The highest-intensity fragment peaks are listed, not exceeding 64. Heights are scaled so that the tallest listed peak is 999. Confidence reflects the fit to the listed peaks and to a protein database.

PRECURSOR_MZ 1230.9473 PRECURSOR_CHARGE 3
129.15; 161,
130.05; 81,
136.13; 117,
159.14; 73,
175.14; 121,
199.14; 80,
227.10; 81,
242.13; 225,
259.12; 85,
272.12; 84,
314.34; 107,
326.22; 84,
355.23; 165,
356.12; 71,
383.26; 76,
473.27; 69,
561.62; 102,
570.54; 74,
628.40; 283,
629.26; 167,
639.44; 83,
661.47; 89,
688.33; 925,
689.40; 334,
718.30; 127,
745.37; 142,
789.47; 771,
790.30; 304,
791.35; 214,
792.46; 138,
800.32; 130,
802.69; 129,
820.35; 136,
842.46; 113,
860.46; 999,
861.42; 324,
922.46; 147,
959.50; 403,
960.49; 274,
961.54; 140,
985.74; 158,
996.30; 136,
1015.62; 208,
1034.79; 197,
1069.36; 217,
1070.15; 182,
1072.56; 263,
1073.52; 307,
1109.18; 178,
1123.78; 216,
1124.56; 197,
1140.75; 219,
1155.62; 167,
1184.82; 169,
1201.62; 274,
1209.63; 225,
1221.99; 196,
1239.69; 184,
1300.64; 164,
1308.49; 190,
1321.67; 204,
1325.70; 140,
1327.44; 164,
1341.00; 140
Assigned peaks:
136.13: imm Y
175.14: y1
242.13: b2
355.23: b3
661.47: b11++
688.33: y6
689.40: y6 iso1
789.47: y7
790.30: y7 iso1
842.46: y8-H2O
860.46: y8
861.42: y8 iso1
959.50: y9
960.49: y9 iso1
1034.79: y19++
1072.56: y10
1201.62: y11
1300.64: b23-H2O++
1321.67: b11
Top hit: IQLKPEQFSSYLTSPEVGFSSYELVATPNNTSR selected as M+1 [fair]

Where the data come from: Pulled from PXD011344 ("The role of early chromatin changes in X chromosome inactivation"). This sample is of Mus musculus origin. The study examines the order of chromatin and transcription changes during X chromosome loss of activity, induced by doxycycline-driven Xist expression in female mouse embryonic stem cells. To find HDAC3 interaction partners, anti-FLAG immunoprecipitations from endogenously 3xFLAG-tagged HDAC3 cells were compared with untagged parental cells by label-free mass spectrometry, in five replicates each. Digestion protease: trypsin. The spectra come from Orbitrap Fusion, and fragmentation was by HCD. The fragment scans are low resolution (about ±0.5 m/z).